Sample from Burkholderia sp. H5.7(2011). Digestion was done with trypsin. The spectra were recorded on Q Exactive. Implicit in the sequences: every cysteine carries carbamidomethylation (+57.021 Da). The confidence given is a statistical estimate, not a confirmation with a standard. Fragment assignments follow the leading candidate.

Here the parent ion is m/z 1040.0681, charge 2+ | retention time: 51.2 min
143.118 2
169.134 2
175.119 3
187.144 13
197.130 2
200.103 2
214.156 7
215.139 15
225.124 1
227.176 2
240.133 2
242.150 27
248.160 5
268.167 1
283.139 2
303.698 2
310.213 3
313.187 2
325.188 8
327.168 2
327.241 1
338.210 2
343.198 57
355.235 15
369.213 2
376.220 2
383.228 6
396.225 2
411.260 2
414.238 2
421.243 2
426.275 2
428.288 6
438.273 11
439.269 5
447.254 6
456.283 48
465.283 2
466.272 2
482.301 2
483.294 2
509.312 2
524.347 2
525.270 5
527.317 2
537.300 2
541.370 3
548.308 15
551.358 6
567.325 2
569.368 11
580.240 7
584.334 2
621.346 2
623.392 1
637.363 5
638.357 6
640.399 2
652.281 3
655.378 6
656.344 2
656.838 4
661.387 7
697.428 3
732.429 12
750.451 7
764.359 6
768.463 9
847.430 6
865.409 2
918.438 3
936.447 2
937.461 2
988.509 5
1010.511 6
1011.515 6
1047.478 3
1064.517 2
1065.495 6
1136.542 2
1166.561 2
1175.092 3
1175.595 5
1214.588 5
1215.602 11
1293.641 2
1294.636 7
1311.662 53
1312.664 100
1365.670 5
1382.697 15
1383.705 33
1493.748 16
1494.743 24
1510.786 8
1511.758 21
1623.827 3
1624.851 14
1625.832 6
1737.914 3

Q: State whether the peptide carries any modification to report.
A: No, there is none to report.

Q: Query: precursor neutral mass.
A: 2078.122 Da, calculated as (m/z − 1.00728) × 2.

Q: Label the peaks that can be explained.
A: 248.16 y2 +TK; 376.22 y3 +Q; 447.25 y4 +A; 548.31 y5 +T; 661.39 y6 +L; 732.43 y7 +A; 1010.51 y9 +YD; 1214.59 y11 +GF; 1311.66 y12 +P; 656.34 y12 2+; 1382.70 y13 +A; 1623.83 y15 +IQ; 215.14 b2 +TL; 343.20 b3 +Q; 456.28 b4 +L; 569.37 b5 +I; 697.43 b6 +Q; 768.46 b7 +A; 1293.64 y12-H2O; 1294.64 y12-NH3; 1365.67 y13-NH3; 1493.75 y14-NH3; 197.13 b2-H2O; 325.19 b3-H2O; 438.27 b4-H2O; 551.36 b5-H2O; 750.45 b7-H2O; 187.14 a2; 428.29 a4; 541.37 a5; 200.10 internal-QA; 214.16 internal-LQ-CO; 227.18 internal-LI; 242.15 internal-LQ; 313.19 internal-IQA; 355.24 internal-LQL; 414.24 internal-LTAQ; 426.28 internal-LIQA; 483.29 internal-QLIQ; 580.24 internal-PGFYD; 1011.52 y9 M+1; 1494.74 y14-NH3 M+1

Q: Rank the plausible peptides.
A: TLQLIQAPGFYDALTAQTK (99%)

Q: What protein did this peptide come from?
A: Glutamate-1-semialdehyde 2,1-aminomutase (hemL, A0AA89CK21, Burkholderia cepacia), residues 311 to 329; the same sequence is also encoded elsewhere (other genes: 1).

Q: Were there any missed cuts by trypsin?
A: The peptide contains none.